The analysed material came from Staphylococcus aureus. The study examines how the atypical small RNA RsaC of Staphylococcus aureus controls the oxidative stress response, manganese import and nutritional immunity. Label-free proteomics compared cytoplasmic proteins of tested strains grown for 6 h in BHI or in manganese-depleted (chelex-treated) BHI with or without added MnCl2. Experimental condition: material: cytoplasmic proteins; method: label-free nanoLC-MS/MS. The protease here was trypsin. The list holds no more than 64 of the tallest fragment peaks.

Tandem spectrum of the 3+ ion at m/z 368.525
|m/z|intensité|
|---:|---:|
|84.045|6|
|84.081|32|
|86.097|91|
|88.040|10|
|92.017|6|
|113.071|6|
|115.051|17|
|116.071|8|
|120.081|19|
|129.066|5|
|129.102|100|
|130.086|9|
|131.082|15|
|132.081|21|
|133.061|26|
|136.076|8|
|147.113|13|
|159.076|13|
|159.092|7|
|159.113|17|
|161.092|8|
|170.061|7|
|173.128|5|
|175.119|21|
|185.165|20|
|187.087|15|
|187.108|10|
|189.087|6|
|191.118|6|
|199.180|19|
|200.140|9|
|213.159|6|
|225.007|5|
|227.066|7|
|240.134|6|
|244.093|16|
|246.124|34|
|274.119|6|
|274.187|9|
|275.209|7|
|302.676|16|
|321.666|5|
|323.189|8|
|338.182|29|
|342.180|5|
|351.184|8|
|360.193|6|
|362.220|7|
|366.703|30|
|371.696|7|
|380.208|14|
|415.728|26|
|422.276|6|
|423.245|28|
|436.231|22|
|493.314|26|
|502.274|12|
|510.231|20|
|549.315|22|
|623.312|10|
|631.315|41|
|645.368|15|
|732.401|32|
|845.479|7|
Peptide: SWAKENNVR, probability 99%
Chemical formula: C47H74N16O15
Cleavages seen: 6 of 8
Measured neutral mass: 1102.553 Da
Assigned peaks:
ion	m/z
immonium E-18	84.045
immonium K-17	84.081
immonium W	159.092
y1	175.119
a2	246.124
b2	274.119
y2	274.187
y6-17^2	371.696
y6^2	380.208
y7^2	415.728
y4	502.274
y5	631.315